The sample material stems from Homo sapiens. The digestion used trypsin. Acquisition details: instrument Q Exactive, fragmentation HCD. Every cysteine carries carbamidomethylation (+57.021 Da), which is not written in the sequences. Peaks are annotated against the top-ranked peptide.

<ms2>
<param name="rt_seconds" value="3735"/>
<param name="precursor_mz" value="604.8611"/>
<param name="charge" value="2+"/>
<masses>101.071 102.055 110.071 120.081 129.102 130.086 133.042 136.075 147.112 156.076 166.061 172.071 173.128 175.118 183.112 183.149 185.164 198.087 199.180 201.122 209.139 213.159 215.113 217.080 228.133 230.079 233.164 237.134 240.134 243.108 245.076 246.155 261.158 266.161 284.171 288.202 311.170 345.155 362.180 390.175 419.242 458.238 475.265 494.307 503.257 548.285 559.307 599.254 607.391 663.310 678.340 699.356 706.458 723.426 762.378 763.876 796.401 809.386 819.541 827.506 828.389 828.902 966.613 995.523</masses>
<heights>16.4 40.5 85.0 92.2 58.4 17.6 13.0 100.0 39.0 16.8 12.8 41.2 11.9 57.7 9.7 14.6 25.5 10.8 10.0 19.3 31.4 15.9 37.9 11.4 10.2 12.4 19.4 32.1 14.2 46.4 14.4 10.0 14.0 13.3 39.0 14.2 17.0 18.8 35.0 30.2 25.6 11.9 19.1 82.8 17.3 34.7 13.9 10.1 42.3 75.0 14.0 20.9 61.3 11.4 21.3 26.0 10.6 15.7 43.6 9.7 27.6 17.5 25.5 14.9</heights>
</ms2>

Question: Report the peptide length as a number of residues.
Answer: It contains 12 residues.

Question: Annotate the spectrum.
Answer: 110.071 imm. H | 120.081 imm. F | 129.102 y1-H2O | 130.086 y1-NH3 | 147.112 y1 | 172.071 b3 | 215.113 a4 | 243.108 b4 | 266.161 y2-H2O | 284.171 y2 | 362.180 a5 | 390.175 b5 | 475.265 a6 | 494.307 y4 | 503.257 b6 | 607.391 y5 | 706.458 y6 | 819.541 y7 | 966.613 y8

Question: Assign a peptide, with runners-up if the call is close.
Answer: GGGAFLVLPLHK
Est. probability: 0.99

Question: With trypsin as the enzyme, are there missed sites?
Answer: Zero missed sites.

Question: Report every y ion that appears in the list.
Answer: y1, y2, y4, y5, y6, y7 and y8.